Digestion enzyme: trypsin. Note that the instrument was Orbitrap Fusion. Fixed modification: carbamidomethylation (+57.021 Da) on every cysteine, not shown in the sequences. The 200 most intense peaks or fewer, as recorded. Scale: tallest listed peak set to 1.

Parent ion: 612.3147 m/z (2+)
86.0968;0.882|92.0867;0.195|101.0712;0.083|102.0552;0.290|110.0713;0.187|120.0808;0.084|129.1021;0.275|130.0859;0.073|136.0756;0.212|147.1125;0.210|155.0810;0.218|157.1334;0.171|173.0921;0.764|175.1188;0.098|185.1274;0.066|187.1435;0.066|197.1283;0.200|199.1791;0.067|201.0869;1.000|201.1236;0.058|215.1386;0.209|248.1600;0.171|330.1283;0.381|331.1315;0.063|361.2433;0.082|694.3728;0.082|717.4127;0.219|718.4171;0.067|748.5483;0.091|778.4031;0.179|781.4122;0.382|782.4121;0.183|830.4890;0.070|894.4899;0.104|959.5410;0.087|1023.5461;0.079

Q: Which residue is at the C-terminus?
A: That is lysine (K).

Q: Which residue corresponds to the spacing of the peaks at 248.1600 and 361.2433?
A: With a residue mass of 113.0841, leucine or isoleucine (L/I) matches the gap of 113.0833.

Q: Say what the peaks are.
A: 147.1125 y1+; 248.1600 y2+; 361.2433 y3+; 694.3728 y6+; 781.4122 y7+; 894.4899 y8+; 1023.5461 y9+; 201.0869 b2+; 330.1283 b3+; 129.1021 y1-H2O+; 130.0859 y1-NH3+; 717.4127 y7-CH4SO+; 959.5410 y9-CH4SO+; 173.0921 a2+; 187.1435 LT-CO internal; 197.1283 LT-H2O internal; 201.1236 IS internal; 215.1386 LT internal; 86.0968 Imm-L/I; 102.0552 Imm-E; 331.1315 b3+ isotope; 718.4171 y7-CH4SO+ isotope; 782.4121 y7+ isotope

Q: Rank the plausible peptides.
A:
1. AEEISSM[Oxidation]VLTK, probability 0.99

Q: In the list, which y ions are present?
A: y1, y2, y3, y6, y7, y8 and y9.

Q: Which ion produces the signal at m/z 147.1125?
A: m/z: 147.1125 | Ion: y1+ | Description: the last residue (K), charge 1+

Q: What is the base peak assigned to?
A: Peak m/z 201.0869 -> b2+: the first 2 residues (AE), charge 1+.

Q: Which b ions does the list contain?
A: b2 and b3.